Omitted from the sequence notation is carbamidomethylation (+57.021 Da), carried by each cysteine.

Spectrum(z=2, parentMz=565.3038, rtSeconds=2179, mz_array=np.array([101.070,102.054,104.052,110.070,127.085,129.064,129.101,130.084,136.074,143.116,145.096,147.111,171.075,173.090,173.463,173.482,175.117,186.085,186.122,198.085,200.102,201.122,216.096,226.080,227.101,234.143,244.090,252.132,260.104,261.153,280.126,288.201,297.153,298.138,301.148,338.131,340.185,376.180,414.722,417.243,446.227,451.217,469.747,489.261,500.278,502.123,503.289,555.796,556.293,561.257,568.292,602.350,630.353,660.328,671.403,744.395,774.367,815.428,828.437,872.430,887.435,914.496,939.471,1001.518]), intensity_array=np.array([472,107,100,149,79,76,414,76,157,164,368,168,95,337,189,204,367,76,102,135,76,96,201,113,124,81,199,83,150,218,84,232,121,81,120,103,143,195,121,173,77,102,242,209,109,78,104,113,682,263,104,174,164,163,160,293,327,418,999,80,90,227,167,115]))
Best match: QSVANNVEIR - 99%
Mass error: +3.8 ppm; Backbone bonds with an ion: 7 of 9; Order not shown by the fragments: Q1-S2, N6-V7
Labelled peaks:
- y(1)+ +R, 175.117
- y(2)+ +I, 288.201
- y(3)+ +E, 417.243
- y(5)+ +NV, 630.353
- y(6)+ +N, 744.395
- y(7)+ +A, 815.428
- y(8)+ +V, 914.496
- b(2)+ +QS, 216.096
- b(2)-H2O+, 198.085
- b(3)-H2O+, 297.153
- b(3)-NH3+, 298.138
- a(1)+, 101.070
- precursor-H2O++, 556.293
- E immonium, 102.054

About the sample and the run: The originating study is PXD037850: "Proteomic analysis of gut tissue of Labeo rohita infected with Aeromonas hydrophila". Sample from Labeo rohita. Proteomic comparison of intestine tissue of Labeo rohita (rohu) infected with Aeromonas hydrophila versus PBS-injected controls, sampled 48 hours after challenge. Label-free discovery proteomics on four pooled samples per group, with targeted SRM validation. Sample conditions: material: intestine tissue; treatment: vehicle (PBS injection); time: 48 hours post infection. The enzyme used for digestion was trypsin. How were the spectra acquired? On Orbitrap Fusion, using HCD.